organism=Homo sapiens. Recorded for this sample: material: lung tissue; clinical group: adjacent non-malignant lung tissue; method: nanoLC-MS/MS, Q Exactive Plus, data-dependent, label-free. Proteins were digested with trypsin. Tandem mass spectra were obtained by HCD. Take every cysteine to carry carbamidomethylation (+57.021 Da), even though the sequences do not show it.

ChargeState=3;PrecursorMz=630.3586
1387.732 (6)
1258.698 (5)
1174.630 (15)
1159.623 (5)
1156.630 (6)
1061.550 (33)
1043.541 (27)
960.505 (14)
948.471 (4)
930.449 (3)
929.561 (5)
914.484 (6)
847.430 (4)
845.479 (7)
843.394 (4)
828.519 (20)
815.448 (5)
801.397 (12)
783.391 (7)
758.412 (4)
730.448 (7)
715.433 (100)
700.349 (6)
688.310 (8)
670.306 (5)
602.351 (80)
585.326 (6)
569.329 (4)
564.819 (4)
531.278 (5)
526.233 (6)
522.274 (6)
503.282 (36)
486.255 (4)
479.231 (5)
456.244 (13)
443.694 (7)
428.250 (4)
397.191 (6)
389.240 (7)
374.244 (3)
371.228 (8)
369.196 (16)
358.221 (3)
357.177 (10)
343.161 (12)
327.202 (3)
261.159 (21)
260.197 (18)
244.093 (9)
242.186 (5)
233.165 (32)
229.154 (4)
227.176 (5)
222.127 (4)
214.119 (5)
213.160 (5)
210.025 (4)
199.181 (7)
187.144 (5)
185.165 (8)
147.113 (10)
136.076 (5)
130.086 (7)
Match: IFLKEVN(deam)DTLLVNELK (very high, 99%)
Modified residues: deamidation on N7
Calculated mass: 1888.0557 Da
Intensity explained: 81%
From protein: Periostin (POSTN, Q15063)
Protein's organism: Homo sapiens
Stretches of unproven order: I1-F2
Labelled peaks:
1387.732 (6) (y12)
1258.698 (5) (y11)
1174.630 (15) (b10)
1159.623 (5) (y10)
1156.630 (6) (b10-H2O)
1061.550 (33) (b9)
1043.541 (27) (b9-H2O)
960.505 (14) (b8)
948.471 (4) (?)
930.449 (3) (?)
929.561 (5) (y8)
914.484 (6) (?)
847.430 (4) (?)
845.479 (7) (b7)
843.394 (4) (?)
828.519 (20) (y7)
815.448 (5) (b14^2)
801.397 (12) (?)
783.391 (7) (?)
758.412 (4) (y13^2)
730.448 (7) (b6)
715.433 (100) (y6)
700.349 (6) (?)
688.310 (8) (?)
670.306 (5) (?)
602.351 (80) (y5)
585.326 (6) (y5-NH3)
569.329 (4) (?)
564.819 (4) (?)
531.278 (5) (b9^2)
526.233 (6) (?)
522.274 (6) (b9-H2O^2)
503.282 (36) (y4)
486.255 (4) (y4-NH3)
479.231 (5) (?)
456.244 (13) (internal LVNE)
443.694 (7) (?)
428.250 (4) (?)
397.191 (6) (?)
389.240 (7) (y3)
374.244 (3) (b3)
371.228 (8) (y3-H2O)
369.196 (16) (?)
358.221 (3) (y6^2)
357.177 (10) (internal NEL)
343.161 (12) (internal VNE)
327.202 (3) (internal LVN)
261.159 (21) (b2)
260.197 (18) (y2)
244.093 (9) (internal NE)
242.186 (5) (y2-H2O)
233.165 (32) (a2)
229.154 (4) (?)
227.176 (5) (internal LL)
222.127 (4) (?)
214.119 (5) (internal VN)
213.160 (5) (internal LV)
210.025 (4) (?)
199.181 (7) (internal LL-CO)
187.144 (5) (?)
185.165 (8) (internal LV-CO)
147.113 (10) (y1)
136.076 (5) (?)
130.086 (7) (y1-NH3)